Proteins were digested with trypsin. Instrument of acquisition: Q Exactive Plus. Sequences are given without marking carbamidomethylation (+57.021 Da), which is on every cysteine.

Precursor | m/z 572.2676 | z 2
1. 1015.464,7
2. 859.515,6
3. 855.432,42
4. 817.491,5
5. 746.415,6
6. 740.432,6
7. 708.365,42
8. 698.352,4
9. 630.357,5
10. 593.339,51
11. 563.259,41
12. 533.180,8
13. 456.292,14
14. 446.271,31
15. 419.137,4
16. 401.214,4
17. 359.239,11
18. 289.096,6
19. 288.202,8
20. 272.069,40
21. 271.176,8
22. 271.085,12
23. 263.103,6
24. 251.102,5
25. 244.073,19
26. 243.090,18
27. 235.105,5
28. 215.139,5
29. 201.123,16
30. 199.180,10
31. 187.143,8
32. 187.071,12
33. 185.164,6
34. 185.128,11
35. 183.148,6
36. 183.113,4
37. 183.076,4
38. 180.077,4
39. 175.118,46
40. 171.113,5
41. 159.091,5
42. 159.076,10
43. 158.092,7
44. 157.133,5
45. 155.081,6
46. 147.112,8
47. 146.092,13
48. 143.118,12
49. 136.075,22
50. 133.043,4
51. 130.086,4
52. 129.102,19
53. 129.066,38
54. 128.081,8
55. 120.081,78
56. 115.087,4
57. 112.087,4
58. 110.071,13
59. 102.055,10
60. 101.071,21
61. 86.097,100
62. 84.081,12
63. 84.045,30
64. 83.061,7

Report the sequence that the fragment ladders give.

A neutral mass of 1142.521 Da follows from the precursor at m/z 572.2676 with charge 2+.

y series, read from the C-terminus, starting from water plus a proton (19.018):
y1 175.118: +156.100 = R
y2 288.202: +113.084 = L/I
y3 359.239: +71.037 = A
y4 446.271: +87.032 = S
y5 593.339: +147.068 = F
y6 708.365: +115.026 = D
y7 855.432: +147.067 = F
y8 1015.464: +160.032 = C(+57.02)
Whole peptide (MH+) minus the last y ion: 128.06 = Q

Matched to QCFDFSALR, 1142.518 Da calc. The ladders do not distinguish L from I.

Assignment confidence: 99%
Fragment assignments:
imm Q-NH3 84.045
imm L/I 86.097
a1+ 101.071
imm R-NH3 112.087
imm F 120.081
imm C(cam) 133.043
internal AL-CO 157.133
y1-NH3+ 158.092
internal SA 159.076
y1+ 175.118
internal AL 185.128
internal FS 235.105
internal FD 263.103
b2-H2O+ 271.085
y2-NH3+ 271.176
b2-NH3+ 272.069
y2+ 288.202
b2+ 289.096
y3+ 359.239
b3-NH3+ 419.137
y4+ 446.271
b4-H2O+ 533.180
prec-H2O++ 563.259
y5+ 593.339
y6+ 708.365
y7+ 855.432
y8+ 1015.464